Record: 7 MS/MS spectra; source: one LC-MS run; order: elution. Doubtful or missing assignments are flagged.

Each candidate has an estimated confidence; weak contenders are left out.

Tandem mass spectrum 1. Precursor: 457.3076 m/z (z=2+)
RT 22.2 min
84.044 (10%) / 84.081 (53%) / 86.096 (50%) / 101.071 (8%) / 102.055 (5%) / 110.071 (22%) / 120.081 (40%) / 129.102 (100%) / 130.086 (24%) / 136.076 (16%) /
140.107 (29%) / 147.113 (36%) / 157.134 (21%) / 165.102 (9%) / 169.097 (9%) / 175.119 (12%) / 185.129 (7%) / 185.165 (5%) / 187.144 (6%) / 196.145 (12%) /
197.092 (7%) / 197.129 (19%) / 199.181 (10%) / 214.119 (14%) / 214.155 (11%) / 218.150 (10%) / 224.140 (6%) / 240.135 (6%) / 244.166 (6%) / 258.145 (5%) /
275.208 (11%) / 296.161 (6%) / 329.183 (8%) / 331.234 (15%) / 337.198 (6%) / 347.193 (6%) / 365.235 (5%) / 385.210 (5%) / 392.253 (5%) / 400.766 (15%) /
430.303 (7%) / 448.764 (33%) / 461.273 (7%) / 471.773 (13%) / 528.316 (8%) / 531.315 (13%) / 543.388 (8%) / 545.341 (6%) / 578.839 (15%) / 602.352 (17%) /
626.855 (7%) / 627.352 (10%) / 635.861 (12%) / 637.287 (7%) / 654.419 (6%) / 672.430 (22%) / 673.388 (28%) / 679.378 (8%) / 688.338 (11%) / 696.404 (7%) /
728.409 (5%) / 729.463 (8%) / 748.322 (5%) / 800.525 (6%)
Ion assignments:
| m/z | ion |
|---|---|
| 147.113 | y(1) +K |
| 331.234 | y(2) +K[Propionyl] |
| 430.303 | y(3) +V |
| 543.388 | y(4) +I |
| 672.430 | y(5) +E |
| 800.525 | y(6) +K |
| 400.766 | y(6)++ |
| 129.102 | y(1)-H2O |
| 130.086 | y(1)-NH3 |
| 654.419 | y(5)-H2O |
| 392.253 | y(6)-NH3++ |
| 84.044 | imm(E-H2O) |
| 84.081 | imm(K-NH3) |
| 86.096 | imm(L/I) |
| 102.055 | imm(E) |
Best match: IKEIVK[Propionyl]K
Certainty: 0.90
PTMs: propionylation on K6; Order taken from the database: none

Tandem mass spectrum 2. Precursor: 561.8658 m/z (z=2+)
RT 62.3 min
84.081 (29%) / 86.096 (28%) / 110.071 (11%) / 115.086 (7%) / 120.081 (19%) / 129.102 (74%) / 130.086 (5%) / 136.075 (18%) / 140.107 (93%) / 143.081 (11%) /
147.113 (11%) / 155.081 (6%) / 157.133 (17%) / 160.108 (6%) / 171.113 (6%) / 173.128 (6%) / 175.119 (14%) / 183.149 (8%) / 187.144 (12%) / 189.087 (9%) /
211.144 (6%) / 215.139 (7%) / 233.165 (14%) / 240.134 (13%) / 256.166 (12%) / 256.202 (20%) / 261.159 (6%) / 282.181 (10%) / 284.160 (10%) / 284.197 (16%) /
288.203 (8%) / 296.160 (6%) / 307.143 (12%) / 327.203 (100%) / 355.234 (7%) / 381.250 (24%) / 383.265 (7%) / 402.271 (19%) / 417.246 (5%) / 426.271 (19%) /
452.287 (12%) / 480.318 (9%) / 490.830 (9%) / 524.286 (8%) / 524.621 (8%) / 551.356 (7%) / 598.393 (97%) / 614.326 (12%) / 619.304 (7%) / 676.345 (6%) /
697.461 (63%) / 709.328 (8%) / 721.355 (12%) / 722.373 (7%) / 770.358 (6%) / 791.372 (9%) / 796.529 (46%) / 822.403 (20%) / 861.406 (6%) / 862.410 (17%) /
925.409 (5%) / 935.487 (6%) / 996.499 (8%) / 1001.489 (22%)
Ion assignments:
| m/z | ion |
|---|---|
| 147.113 | y(1) +K |
| 402.271 | y(3) +K[Propionyl]A |
| 598.393 | y(5) +PV |
| 697.461 | y(6) +V |
| 796.529 | y(7) +V |
| 490.830 | y(8)++ +K[Propionyl] |
| 143.081 | b(2) +AA |
| 327.203 | b(3) +K[Propionyl] |
| 426.271 | b(4) +V |
| 129.102 | y(1)-H2O |
| 130.086 | y(1)-NH3 |
| 115.086 | a(2) |
| 355.234 | int. AK[Propionyl]V |
| 381.250 | int. PVK[Propionyl] |
| 383.265 | int. K[Propionyl]VV |
| 452.287 | int. PVK[Propionyl]A |
| 480.318 | int. K[Propionyl]VVP |
| 84.081 | imm(K-NH3) |
Best match: AAK[Propionyl]VVPVK[Propionyl]AK
Certainty: 0.90
PTMs: propionylation on K3 and propionylation on K8; Protein: Nucleolin (NCL, P19338); Order taken from the database: P6-V7, K8-A9

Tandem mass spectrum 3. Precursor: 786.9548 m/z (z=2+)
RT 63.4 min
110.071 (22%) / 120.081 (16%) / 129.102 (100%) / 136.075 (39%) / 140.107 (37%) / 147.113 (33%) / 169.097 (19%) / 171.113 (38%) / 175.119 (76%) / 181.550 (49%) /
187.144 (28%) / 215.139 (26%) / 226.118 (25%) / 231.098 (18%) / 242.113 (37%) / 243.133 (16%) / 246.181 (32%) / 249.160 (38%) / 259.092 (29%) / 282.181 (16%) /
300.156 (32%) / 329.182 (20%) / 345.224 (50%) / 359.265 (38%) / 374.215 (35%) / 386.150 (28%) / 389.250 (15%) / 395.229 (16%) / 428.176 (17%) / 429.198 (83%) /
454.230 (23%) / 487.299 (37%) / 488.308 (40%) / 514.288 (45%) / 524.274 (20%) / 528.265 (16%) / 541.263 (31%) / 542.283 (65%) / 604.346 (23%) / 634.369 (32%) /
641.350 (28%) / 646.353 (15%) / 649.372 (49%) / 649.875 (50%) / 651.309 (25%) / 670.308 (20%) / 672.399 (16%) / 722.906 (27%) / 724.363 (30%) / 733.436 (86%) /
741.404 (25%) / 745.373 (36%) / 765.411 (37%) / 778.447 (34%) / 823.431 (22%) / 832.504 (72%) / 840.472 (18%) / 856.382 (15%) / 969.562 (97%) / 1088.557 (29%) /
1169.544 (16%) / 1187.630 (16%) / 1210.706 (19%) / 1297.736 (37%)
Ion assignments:
| m/z | ion |
|---|---|
| 175.119 | y(1) +R |
| 374.215 | y(3) +AQ |
| 487.299 | y(4) +I |
| 634.369 | y(5) +F |
| 733.436 | y(6) +V |
| 832.504 | y(7) +V |
| 969.562 | y(8) +H |
| 1210.706 | y(10) +GK[Propionyl] |
| 1297.736 | y(11) +S |
| 649.372 | y(11)++ |
| 722.906 | y(12)++ +F |
| 604.346 | b(5) |
| 741.404 | b(6) +H |
| 840.472 | b(7) +V |
| 778.447 | p-NH3++ |
| 329.182 | int. SGK[Propionyl] |
| 110.071 | imm(H) |
| 120.081 | imm(F) |
| 649.875 | y(11)++ 13C |
Best match: KFSGK[Propionyl]HVVFIAQR
Certainty: 0.90
PTMs: propionylation on K5; Protein: Small ribosomal subunit protein eS7 (RPS7, P62081); Order taken from the database: G4-K5, A11-Q12

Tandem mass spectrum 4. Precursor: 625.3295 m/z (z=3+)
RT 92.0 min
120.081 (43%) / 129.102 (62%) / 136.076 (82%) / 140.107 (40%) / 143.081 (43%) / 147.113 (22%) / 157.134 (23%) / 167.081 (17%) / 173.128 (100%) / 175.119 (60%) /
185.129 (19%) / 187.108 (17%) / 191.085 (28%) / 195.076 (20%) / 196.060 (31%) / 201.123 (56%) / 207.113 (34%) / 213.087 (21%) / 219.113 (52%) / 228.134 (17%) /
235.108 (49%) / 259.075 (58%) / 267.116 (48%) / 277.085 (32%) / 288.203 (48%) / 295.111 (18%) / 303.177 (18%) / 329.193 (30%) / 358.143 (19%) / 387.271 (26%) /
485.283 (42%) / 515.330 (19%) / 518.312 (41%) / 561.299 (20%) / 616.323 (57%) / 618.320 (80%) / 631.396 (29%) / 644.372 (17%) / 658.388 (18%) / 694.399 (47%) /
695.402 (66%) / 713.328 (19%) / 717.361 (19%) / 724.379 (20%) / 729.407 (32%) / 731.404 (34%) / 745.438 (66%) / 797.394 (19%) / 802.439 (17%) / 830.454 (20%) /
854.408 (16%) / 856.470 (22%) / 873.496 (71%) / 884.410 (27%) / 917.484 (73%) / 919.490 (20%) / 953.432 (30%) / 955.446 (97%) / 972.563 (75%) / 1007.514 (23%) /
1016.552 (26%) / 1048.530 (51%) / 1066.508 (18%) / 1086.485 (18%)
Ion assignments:
| m/z | ion |
|---|---|
| 175.119 | y(1) +R |
| 561.299 | y(5) |
| 618.320 | y(6) +G |
| 731.404 | y(7) +L |
| 802.439 | y(8) +A |
| 120.081 | imm(F) |
Best match: DK[Propionyl]QNKPTGFALGSIEGR
Certainty: 0.20
Also possible: DKQNK[Propionyl]PTGFALGSIEGR [0.15]

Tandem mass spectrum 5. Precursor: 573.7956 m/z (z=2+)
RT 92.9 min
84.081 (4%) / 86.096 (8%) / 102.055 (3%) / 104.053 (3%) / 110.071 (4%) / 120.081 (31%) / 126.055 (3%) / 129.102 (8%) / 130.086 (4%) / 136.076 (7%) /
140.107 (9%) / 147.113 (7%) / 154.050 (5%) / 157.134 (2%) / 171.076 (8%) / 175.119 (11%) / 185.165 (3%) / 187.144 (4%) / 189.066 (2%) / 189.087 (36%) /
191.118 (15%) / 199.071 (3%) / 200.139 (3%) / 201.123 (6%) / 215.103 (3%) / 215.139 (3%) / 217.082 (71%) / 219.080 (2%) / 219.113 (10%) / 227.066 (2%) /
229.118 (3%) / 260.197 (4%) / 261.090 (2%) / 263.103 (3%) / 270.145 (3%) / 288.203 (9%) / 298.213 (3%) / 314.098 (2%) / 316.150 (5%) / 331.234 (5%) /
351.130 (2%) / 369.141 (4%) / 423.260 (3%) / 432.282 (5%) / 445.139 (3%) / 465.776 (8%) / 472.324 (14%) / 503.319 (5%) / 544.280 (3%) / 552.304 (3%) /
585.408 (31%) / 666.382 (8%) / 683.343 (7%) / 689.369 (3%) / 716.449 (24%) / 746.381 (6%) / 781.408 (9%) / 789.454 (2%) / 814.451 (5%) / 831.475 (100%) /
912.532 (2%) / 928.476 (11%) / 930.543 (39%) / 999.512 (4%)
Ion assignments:
| m/z | ion |
|---|---|
| 147.113 | y(1) +K |
| 331.234 | y(2) +K[Propionyl] |
| 432.282 | y(3) +T |
| 503.319 | y(4) +A |
| 666.382 | y(5) +Y |
| 781.408 | y(6) +D |
| 928.476 | y(7) +F |
| 999.512 | y(8) +A |
| 219.113 | b(2) +FA |
| 129.102 | y(1)-H2O |
| 130.086 | y(1)-NH3 |
| 191.118 | a(2) |
| 84.081 | imm(K-NH3) |
| 120.081 | imm(F) |
| 136.076 | imm(Y) |
Best match: FAFDYATK[Propionyl]K
Certainty: 0.75

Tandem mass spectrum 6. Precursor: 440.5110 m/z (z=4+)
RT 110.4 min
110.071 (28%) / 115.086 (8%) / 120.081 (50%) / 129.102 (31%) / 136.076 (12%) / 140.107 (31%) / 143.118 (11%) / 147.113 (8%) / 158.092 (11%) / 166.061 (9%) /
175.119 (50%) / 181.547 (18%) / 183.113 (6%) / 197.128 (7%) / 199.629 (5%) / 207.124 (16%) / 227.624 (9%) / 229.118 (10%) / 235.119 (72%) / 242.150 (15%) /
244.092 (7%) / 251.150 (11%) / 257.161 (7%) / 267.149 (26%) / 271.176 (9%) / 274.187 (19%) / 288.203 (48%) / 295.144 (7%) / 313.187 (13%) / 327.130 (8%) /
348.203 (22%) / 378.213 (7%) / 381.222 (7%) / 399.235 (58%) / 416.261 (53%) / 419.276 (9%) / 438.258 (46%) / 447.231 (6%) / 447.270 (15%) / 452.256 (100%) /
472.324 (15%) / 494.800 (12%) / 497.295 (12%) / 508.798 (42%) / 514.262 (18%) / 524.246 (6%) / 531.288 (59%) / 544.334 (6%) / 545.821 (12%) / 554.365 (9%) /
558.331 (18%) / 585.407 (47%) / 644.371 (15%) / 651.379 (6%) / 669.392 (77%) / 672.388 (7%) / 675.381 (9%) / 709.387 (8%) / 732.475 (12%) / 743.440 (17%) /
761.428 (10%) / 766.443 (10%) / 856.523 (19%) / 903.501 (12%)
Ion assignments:
| m/z | ion |
|---|---|
| 175.119 | y(1) +R |
| 288.203 | y(2) +L |
| 416.261 | y(3) +Q |
| 531.288 | y(4) +D |
| 644.371 | y(5) +L |
| 743.440 | y(6) +V |
| 856.523 | y(7) +L |
| 497.295 | y(8)++ +H |
| 545.821 | y(9)++ +P |
| 257.161 | b(3) +KAG |
| 554.365 | b(5) +K[Propionyl]L |
| 669.392 | b(6) +D |
| 766.443 | b(7) +P |
| 903.501 | b(8) +H |
| 452.256 | b(8)++ |
| 508.798 | b(9)++ +L |
| 558.331 | b(10)++ +V |
| 672.388 | b(12)++ +LD |
| 158.092 | y(1)-NH3 |
| 271.176 | y(2)-NH3 |
| 399.235 | y(3)-NH3 |
| 514.262 | y(4)-NH3 |
| 183.113 | b(2)-NH3 |
| 120.081 | b(3)-H2O++ |
| 651.379 | b(6)-H2O |
| 207.124 | int. PH-CO |
| 229.118 | int. LD |
| 235.119 | int. PH |
| 242.150 | int. GK[Propionyl] |
| 244.092 | int. DQ |
| 251.150 | int. HL |
| 313.187 | int. AGK[Propionyl] |
| 348.203 | int. PHL |
| 447.270 | int. PHLV |
| 675.381 | int. PHLVLD |
| 110.071 | imm(H) |
Best match: KAGK[Propionyl]LDPHLVLDQLR
Certainty: 0.80

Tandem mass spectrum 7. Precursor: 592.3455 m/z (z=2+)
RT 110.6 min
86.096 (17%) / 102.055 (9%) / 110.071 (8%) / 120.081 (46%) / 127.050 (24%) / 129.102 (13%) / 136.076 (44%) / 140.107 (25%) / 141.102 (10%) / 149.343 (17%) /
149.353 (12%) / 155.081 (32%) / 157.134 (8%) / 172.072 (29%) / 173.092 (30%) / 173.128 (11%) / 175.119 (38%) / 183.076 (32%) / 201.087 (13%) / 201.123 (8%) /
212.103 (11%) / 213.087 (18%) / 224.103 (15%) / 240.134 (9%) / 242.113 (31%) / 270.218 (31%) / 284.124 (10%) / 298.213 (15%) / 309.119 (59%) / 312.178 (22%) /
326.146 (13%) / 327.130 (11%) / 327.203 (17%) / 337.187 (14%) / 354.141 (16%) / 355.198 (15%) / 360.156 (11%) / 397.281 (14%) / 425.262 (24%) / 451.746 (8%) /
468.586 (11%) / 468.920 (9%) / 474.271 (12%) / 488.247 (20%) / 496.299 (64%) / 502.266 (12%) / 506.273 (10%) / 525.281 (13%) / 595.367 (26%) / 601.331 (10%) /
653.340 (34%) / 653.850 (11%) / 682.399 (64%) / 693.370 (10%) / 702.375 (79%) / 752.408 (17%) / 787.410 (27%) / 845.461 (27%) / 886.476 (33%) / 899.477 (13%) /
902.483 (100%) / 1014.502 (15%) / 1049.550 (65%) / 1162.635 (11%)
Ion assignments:
| m/z | ion |
|---|---|
| 175.119 | y(1) +R |
| 488.247 | y(4) +PSE |
| 601.331 | y(5) +I |
| 787.410 | y(6) +W |
| 886.476 | y(7) +V |
| 298.213 | b(2) +K[Propionyl]L |
| 397.281 | b(3) +V |
| 157.134 | a(1) |
| 270.218 | a(2) |
| 86.096 | imm(L/I) |
| 102.055 | imm(E) |
Best match: K[Propionyl]LVWIPSER
Certainty: 0.40

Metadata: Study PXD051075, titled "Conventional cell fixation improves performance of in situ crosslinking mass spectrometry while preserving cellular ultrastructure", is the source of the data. The study covers Escherichia coli and Homo sapiens. Recorded for this sample: strain: A549; material: cells; treatment: no fixation; dose: 1 mM labeling reagent; time: 30 min labeling; medium: Ham's F-12K with 10% FBS. Enzyme: trypsin. Instrument and fragmentation method: Orbitrap Eclipse, HCD.